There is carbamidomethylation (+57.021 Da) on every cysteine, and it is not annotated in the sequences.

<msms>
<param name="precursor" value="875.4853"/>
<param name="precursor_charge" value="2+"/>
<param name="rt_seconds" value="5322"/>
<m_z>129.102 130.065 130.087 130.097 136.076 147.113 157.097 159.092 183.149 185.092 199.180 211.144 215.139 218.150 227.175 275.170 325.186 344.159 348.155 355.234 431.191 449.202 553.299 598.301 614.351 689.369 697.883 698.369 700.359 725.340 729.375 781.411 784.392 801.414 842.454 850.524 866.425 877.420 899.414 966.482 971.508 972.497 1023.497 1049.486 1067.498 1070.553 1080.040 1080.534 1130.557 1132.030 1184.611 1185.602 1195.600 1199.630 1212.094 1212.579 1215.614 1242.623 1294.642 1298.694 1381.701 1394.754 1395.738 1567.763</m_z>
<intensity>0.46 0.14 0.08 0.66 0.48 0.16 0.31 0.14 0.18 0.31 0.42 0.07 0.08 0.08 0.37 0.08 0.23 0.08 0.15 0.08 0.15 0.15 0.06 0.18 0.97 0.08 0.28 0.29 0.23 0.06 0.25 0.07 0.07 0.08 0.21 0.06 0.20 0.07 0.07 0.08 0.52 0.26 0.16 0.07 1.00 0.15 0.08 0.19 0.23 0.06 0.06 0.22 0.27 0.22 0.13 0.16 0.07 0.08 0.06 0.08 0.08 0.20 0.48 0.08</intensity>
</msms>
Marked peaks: 147.113 [y1]; 275.170 [y2]; 614.351 [y5]; 729.375 [y6]; 842.454 [y7]; 971.508 [y8]; 1070.553 [y9]; 1185.602 [y10]; 1298.694 [y11]; 1395.738 [y12]; 698.369 [y12^2]; 227.175 [b2]; 355.234 [b3]; 129.102 [y1-H2O]; 130.087 [y1-NH3]; 689.369 [y12-H2O^2]; 199.180 [a2]
Top candidate: LLQPLN[Deamidated]VEIDPEIQK (confident)
Error: +0.0 ppm | Explained intensity: 37% | Bond coverage: 11 of 14 | Organism: Homo sapiens

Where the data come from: Sample species: Homo sapiens. Sample details: method: label-free. These are HCD spectra.